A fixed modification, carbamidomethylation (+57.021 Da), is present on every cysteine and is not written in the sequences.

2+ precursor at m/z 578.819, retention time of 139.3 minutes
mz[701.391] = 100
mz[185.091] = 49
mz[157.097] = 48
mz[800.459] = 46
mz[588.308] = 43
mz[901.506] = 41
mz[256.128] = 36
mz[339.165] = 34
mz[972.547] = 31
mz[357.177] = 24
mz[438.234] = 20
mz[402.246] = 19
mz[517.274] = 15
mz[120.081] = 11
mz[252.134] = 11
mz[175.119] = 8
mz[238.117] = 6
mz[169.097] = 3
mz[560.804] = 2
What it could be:
#1 SPATVLADLNR, probability 0.99
Modifications: none | Chemical formula: C49H85N15O17 | Theoretical neutral mass: 1155.6248 Da | Share of listed intensity explained: 96% | Bond coverage: 8 of 10 | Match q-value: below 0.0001 | Protein match: Argininosuccinate synthase (argG, P59604)
Annotated peaks:
mz,ion
701.391,y6
185.091,b2
157.097,a2
800.459,y7
588.308,y5
901.506,y8
256.128,b3
339.165,b4-H2O
972.547,y9
357.177,b4
438.234,b5-H2O
402.246,y3
517.274,y4
175.119,y1
238.117,b3-H2O
169.097,internal PA

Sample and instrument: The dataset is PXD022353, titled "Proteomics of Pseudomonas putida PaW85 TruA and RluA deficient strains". The biological source of the sample is Pseudomonas putida KT2440. Sample conditions: strain: PaW85 (KT2440 isogenic); material: whole cells; genotype: rluA deletion; medium: M9 glucose + casamino acids; time: mid-log phase. The protease here was trypsin. Data acquired on LTQ Orbitrap XL.